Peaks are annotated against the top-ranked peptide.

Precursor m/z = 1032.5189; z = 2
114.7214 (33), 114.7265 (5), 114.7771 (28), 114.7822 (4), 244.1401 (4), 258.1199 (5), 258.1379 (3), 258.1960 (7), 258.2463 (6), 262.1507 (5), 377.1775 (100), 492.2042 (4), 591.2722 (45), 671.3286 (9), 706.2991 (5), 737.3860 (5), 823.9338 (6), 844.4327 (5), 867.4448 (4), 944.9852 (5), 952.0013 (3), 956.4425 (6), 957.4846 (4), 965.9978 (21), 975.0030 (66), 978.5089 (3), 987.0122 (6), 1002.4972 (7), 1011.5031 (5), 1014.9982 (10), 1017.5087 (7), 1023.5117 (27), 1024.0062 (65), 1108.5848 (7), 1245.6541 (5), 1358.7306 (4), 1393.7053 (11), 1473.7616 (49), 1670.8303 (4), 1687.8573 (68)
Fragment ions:
- 377.1775: y3
- 492.2042: y4
- 591.2722: y5
- 706.2991: y6
- 956.4425: y8
- 1393.7053: y12
- 823.9338: y14^2
- 867.4448: y15^2
- 671.3286: b6
- 1108.5848: b10
- 1245.6541: b11
- 1358.7306: b12
- 1473.7616: b13
- 737.3860: b13^2
- 1687.8573: b15
- 844.4327: b15^2
- 965.9978: b17^2
- 1670.8303: b15-NH3
- 957.4846: b17-NH3^2
- 1023.5117: precursor-H2O^2
- 1024.0062: precursor-NH3^2
- 244.1401: int. SR
Plausible peptides:
#1 GLC[+57.0215]SPRPNILHLDVDSRD (0.99)
PTMs: carbamidomethylation on C3
Formula: C86H142N28O29S
Precursor mass error: +0.7 ppm
Intensity explained: 69%
Bonds covered: 10 of 17
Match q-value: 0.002
Protein: Integrin alpha-7 (ITGA7, Q13683)
Location: 937-954
Protein's organism: Homo sapiens

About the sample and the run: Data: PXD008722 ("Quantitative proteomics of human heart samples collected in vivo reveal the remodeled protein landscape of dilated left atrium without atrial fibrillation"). Sample organism: Homo sapiens. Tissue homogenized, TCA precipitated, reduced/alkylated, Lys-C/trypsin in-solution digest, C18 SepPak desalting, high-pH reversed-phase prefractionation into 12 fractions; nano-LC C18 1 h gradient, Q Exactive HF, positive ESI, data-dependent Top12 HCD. Sample details: material: right atrium biopsy; clinical group: mitral valve regurgitation; fraction: 7. Enzyme: trypsin. The data were collected using HCD fragmentation.